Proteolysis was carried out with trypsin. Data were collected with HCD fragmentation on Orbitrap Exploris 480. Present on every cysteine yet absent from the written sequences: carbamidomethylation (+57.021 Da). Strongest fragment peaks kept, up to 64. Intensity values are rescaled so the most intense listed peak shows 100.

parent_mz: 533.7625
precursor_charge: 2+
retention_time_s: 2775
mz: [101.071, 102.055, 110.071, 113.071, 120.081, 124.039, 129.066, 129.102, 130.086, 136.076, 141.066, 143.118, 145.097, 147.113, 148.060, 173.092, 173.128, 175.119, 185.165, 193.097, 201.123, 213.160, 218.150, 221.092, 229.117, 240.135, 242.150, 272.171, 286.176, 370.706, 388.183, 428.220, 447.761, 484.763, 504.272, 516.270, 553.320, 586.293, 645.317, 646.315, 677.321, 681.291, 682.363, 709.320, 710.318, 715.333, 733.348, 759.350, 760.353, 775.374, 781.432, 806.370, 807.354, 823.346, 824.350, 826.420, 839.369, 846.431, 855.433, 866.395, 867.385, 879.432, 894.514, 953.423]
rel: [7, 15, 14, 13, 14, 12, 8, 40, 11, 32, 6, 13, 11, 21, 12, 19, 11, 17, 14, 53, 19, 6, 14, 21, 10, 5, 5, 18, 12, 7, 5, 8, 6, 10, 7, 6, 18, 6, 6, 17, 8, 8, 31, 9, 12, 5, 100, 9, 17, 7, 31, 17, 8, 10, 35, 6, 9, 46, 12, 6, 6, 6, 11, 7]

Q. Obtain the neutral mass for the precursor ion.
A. Taking the proton mass 1.00728 off the m/z and then multiplying by 2 gives 1065.510 Da.

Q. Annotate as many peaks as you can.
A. 102.06 is imm. E | 136.08 is imm. Y | 148.06 is y1 | 193.10 is a2 | 221.09 is b2 | 646.32 is y5 | 715.33 is y6-H2O | 733.35 is y6 | 846.43 is y7

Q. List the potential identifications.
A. GYISNRDLE
Posterior probability: 99%

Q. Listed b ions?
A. b2.

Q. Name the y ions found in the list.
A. y1, y5, y6 and y7.

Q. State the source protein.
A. Pseudouridine synthase (rluD_2, A0A6N2X5P9, Bacteroides intestinalis), residues 349 to 357 (other genes whose proteins hold it: 4).

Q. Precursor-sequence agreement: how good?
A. The m/z should be 533.7618 in theory, so the error is +1.3 ppm.